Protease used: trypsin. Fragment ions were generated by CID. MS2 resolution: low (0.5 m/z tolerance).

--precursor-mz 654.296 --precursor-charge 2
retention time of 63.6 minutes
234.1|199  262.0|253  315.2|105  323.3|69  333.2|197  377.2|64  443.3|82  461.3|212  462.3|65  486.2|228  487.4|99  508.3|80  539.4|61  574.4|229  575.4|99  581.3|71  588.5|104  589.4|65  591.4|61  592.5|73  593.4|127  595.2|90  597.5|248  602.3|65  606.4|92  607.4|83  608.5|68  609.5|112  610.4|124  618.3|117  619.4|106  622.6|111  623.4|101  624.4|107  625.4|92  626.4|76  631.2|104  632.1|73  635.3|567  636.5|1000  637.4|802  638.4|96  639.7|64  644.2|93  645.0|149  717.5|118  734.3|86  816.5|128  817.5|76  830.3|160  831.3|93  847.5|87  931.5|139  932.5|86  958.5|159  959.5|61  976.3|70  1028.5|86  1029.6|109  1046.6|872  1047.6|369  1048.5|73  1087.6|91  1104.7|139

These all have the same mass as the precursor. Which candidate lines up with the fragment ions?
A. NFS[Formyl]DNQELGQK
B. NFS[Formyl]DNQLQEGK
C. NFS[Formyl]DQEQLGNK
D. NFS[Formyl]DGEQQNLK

The answer is B.

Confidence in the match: 90%
Annotated peaks: 333.2 [y3+], 461.3 [y4+], 574.4 [y5+], 816.5 [y7+], 931.5 [y8+], 1046.6 [y9+], 597.5 [y10++], 262.0 [b2+], 377.2 [b3+], 606.4 [b5+], 734.3 [b6+], 847.5 [b7+], 1104.7 [b9+], 443.3 [y4-H2O+], 1028.5 [y9-H2O+], 958.5 [b8-NH3+], 234.1 [a2+], 462.3 [y4+ isotope], 575.4 [y5+ isotope], 817.5 [y7+ isotope], 932.5 [y8+ isotope], 959.5 [b8-NH3+ isotope], 1047.6 [y9+ isotope]